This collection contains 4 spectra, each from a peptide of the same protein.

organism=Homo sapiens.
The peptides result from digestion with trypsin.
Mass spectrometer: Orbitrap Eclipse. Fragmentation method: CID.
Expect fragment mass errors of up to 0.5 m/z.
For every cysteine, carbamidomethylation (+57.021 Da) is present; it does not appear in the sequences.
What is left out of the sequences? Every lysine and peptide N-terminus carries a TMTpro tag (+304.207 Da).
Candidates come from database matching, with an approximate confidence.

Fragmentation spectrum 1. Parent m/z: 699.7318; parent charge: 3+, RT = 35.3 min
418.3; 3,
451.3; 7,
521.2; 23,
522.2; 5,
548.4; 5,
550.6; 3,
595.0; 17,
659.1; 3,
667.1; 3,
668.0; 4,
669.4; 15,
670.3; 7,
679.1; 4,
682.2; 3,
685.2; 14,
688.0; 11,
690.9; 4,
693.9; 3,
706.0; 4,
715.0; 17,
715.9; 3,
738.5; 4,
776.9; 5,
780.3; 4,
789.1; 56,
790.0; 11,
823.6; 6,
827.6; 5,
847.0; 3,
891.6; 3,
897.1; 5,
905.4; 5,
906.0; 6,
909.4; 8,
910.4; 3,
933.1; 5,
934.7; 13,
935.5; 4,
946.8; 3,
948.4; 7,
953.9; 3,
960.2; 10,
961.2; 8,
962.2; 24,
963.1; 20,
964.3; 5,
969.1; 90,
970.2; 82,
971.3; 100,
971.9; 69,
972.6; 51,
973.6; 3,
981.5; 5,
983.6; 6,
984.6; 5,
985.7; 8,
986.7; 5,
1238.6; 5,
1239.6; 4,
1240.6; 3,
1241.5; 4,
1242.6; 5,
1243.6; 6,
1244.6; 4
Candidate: TDTGTESKPQGVIR (0.99)
Ion assignments:
521.2	b(2)
522.2	b(2) M+1
595.0	y(8)^2
669.4	y(6)
670.3	y(6) M+1
715.0	b(8)^2
738.5	y(11)^2
789.1	y(12)^2
827.6	b(10)^2
909.4	b(6)
910.4	b(6) M+1
962.2	b(13)^2

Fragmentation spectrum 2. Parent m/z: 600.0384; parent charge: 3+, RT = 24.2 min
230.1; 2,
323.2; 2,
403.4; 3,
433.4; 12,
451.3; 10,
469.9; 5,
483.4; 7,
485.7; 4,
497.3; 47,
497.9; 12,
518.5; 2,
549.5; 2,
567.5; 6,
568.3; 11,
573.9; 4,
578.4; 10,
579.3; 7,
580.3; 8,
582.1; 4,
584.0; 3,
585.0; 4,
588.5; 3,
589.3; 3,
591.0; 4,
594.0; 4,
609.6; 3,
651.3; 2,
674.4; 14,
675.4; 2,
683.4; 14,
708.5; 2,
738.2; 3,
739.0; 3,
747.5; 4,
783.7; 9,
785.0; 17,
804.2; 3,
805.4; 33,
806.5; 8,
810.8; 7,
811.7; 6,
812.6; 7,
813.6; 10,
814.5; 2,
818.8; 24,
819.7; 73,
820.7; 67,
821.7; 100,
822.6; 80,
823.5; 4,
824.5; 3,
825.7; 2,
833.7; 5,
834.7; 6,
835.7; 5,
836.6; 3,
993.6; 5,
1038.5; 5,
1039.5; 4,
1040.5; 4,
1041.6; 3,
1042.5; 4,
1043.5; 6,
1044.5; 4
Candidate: QKQPQEK (0.99)
Ion assignments:
403.4	y(4)^2
451.3	y(1)
497.3	b(3)^2
580.3	y(2)
674.4	b(6)^2 or y(6)-H2O^2
683.4	y(6)^2
708.5	y(3)
805.4	y(4)
806.5	y(4) M+1
993.6	b(3)

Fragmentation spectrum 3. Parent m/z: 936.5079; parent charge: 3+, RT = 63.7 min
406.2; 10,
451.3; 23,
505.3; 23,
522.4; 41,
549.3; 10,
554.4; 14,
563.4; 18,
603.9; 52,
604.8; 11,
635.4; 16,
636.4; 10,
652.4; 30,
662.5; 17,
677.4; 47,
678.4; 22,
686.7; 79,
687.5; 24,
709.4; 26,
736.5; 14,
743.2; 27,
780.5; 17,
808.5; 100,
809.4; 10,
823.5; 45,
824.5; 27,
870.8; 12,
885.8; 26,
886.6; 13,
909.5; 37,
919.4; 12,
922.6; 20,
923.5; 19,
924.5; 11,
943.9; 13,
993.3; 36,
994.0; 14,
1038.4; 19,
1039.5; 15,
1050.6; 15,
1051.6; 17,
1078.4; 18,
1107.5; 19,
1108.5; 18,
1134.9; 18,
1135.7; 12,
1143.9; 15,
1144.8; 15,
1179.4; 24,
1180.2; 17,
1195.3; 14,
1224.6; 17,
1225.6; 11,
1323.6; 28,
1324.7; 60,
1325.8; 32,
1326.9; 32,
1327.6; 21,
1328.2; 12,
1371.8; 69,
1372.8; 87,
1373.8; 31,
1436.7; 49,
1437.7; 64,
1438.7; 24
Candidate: DSAVMDDSVVIPSHQVSTLAK (0.99)
Ion assignments:
451.3	y(1)
505.3	y(2)-NH3
522.4	y(2)
635.4	y(3)
662.5	b(10)^2
677.4	b(4)
678.4	b(4) M+1
686.7	y(10)^2
736.5	y(4)
743.2	y(11)^2
808.5	b(5)
809.4	b(5) M+1
823.5	y(5)
824.5	y(5) M+1
885.8	y(14)^2
922.6	y(6)
993.3	b(16)^2
1038.4	b(7)
1039.5	b(7) M+1
1050.6	y(7)
1107.5	b(8)-H2O
1179.4	b(20)^2
1224.6	b(9)
1225.6	b(9) M+1
1323.6	b(10)
1371.8	y(10)
1436.7	b(11)

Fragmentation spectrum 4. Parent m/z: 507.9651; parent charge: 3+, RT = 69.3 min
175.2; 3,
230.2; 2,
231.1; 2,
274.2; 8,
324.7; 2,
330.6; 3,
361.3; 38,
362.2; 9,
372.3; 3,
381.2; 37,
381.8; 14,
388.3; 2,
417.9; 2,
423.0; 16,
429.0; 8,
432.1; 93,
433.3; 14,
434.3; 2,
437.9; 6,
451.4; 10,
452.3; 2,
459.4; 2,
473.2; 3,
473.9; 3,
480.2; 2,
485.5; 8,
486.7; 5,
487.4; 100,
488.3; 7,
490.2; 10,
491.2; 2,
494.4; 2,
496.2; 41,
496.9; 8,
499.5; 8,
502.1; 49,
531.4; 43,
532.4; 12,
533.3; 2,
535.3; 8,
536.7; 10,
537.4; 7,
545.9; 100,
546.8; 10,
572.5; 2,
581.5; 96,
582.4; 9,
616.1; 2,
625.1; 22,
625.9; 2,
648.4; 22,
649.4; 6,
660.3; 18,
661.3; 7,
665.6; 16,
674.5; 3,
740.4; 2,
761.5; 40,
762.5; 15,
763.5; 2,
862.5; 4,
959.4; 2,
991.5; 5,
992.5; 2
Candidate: TELLTEVASVR (0.99)
Ion assignments:
175.2	y(1)
274.2	y(2)
361.3	y(3)
362.2	y(3) M+1
381.2	y(7)^2
423.0	b(5)-H2O^2
429.0	y(8)-H2O^2
432.1	y(4) or b(5)^2
437.9	y(8)^2
487.4	b(6)-H2O^2
494.4	y(9)^2
496.2	b(6)^2
502.1	prec-H2O^3
531.4	y(5)
532.4	y(5) M+1
535.3	b(2)
545.9	b(7)^2
581.5	b(8)^2
625.1	b(9)^2
648.4	b(3)
649.4	b(3) M+1
660.3	y(6)
661.3	y(6) M+1
665.6	b(10)-H2O^2
674.5	b(10)^2
761.5	y(7) or b(4)
862.5	b(5)
991.5	b(6)
992.5	b(6) M+1

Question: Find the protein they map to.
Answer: Ankyrin-2 (ANK2, Q01484).